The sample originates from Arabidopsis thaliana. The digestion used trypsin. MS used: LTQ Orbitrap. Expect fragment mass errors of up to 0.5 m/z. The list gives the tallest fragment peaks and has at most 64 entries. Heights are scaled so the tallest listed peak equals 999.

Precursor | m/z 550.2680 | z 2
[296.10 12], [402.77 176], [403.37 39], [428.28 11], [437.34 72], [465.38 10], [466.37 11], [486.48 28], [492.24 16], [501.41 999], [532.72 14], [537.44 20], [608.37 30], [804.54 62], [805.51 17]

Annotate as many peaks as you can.
466.37 → y3 +YRK
537.44 → y4 +A
608.37 → y5 +A
804.54 → y7 +PV
402.77 → y7(2+)
486.48 → y8(2+) +S(+79.97)
296.10 → b3 +GAS(+79.97)
492.24 → b5 +PV
437.34 → y8-H3PO4(2+)
465.38 → b6-H3PO4
501.41 → parent-H3PO4(2+)
805.51 → y7 M+1

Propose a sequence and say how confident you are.
1) GAS(+79.97)PVAAYRK, 99%